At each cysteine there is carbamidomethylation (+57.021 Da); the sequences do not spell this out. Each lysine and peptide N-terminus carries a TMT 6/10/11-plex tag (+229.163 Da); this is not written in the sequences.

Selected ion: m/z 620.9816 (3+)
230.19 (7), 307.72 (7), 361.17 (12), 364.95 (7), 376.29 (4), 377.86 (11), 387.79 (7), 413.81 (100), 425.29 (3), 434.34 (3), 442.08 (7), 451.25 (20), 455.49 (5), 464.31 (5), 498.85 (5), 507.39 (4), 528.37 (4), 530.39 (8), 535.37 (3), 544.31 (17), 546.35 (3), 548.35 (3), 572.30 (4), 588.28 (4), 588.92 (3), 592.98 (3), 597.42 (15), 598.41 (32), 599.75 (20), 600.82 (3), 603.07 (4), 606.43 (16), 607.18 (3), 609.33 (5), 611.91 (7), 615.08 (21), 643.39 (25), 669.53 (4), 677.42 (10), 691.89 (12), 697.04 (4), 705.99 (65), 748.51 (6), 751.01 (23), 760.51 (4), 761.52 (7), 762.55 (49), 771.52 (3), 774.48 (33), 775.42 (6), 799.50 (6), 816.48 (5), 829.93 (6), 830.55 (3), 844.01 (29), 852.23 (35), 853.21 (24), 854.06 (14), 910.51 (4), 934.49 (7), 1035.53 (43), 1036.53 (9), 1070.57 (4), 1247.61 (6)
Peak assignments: y3 451.25, y5 677.42, y6 774.48, y6++ 387.79, y7 934.49, y8 1035.53, y10 1247.61, y12++ 751.01, b1 361.17, b3++ 307.72, b5++ 413.81, b6++ 464.31, b7++ 544.31, b8++ 592.98, b10++ 705.99, b11++ 762.55, b12++ 844.01, y3-NH3 434.34, b3-NH3 597.42, b6-NH3 910.51, b7-NH3 1070.57, precursor-H2O+++ 615.08, y6 isotope 775.42, y8 isotope 1036.53
Rank 1: MPRPDTCPPELYR
Match confidence: almost certain
Elemental formula: C78[13C]4H130N21[15N]O23S2
Calculated monoisotopic mass: 1859.9225 Da
Precursor mass error: +0.2 ppm
Cleavages seen: 9 of 12
Protein: Tyrosine-protein kinase Blk (BLK, P51451)
Location: 454-466
Species: Homo sapiens
Residues the ladder does not order: P2-R3, P4-D5, P9-E10

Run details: Sample: Homo sapiens. Recorded for this sample: run type: fraction series; strain: Jurkat; material: cells; health: T-cell acute lymphoblastic leukemia cell line; time: 4 hours; tmt channels: vehicle (DMSO) x3, ALV1 1 µM, ALV2 1 µM; fraction: 24. The peptides come from proteins digested with trypsin. Fragmentation by CID; spectra measured on Orbitrap Fusion Lumos. Expect fragment mass errors of up to 0.5 m/z.